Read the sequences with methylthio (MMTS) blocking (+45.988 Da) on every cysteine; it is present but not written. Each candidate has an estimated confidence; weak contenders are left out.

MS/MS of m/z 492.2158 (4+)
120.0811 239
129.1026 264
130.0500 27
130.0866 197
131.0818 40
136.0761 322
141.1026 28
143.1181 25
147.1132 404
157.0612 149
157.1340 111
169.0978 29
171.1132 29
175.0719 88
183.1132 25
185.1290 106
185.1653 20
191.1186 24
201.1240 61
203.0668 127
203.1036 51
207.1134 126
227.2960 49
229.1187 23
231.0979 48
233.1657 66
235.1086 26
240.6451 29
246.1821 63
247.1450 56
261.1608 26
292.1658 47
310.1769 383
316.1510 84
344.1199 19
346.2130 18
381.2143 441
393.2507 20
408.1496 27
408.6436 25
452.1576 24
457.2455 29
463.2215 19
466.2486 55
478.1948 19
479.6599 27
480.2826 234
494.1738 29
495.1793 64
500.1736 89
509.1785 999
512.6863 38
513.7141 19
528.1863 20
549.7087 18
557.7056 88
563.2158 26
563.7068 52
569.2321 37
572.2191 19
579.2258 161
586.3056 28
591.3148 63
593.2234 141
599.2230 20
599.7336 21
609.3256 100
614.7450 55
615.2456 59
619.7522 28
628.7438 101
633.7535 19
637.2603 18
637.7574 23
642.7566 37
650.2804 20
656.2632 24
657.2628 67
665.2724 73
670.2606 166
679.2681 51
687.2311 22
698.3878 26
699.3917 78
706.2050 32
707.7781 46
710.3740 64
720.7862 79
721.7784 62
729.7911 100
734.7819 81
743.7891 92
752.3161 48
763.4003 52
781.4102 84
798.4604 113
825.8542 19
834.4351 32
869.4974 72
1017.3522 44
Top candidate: SDLFADESNPAATEVAYK and a calcium ion in place of two protons (+37.947 Da), position not fixed by the fragments
Confidence in the match: high
Lower-ranked matches: none close
Neutral mass: 1964.834 Da
Fragment matches: 147.1132 y1, 310.1769 y2, 381.2143 y3, 480.2826 y4, 240.6451 y4 2+, 609.3256 y5, 710.3740 y6, 781.4102 y7, 752.3161 y14 2+, 825.8542 y15 2+, 203.0668 b2, 316.1510 b3, 463.2215 b4, 687.2311 b6, 1017.3522 b9, 129.1026 y1-H2O, 130.0866 y1-NH3, 292.1658 y2-H2O, 591.3148 y5-H2O, 763.4003 y7-H2O, 834.4351 y8-H2O, 466.2486 y9-H2O 2+, 175.0719 a2, 120.0811 immonium F, 136.0761 immonium Y

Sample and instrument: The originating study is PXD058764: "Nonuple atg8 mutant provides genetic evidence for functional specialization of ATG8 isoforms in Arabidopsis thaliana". Sampled organism(s): Arabidopsis thaliana. The sample: strain: Col-0; material: seedlings, 7-day-old; extract: streptavidin pull-down of biotinylated proteins, on-bead trypsin digest. The digesting enzyme was trypsin. Recorded with HCD fragmentation (instrument: Orbitrap Exploris 480).